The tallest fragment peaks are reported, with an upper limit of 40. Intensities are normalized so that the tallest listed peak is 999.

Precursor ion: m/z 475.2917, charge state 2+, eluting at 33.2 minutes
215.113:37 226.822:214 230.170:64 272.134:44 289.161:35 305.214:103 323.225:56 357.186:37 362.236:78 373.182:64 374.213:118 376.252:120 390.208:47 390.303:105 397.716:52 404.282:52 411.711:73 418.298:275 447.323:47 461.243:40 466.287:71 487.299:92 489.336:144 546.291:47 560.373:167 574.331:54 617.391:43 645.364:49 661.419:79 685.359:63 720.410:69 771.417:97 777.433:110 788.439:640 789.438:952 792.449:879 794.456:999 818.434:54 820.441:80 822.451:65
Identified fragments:
m/z 289.161: y3
m/z 390.208: y4
m/z 461.243: y5
m/z 574.331: y6
m/z 376.252: b1
m/z 489.336: b2
m/z 560.373: b3
m/z 661.419: b4
m/z 215.113: y2-NH3
m/z 272.134: y3-NH3
m/z 373.182: y4-NH3
m/z 466.287: p-H2O++
m/z 305.214: intact tag
Putative peptide: [TMTpro]-ALATGGR (0.90)
Mods: a TMTpro tag on the N-terminus
Elemental formula: C34[13C]7H73N11[15N]2O12
Bonds covered: 4 of 6
Protein match: Uncharacterized protein (Bd2223, Q6ML03)
Location: 53-59
Protein's organism: Bdellovibrio bacteriovorus
Residues the ladder does not order: G5-R7

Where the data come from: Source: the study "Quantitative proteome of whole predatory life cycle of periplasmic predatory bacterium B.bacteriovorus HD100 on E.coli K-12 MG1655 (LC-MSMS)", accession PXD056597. Source organism: Bdellovibrio bacteriovorus HD100. Conditions of this sample: strain: HD100 and K-12 MG1655; material: cell pellet; genotype: wild type; medium: Ca/HEPES buffer. Digestion of the proteins employed trypsin. Acquisition was done on Orbitrap Fusion Lumos.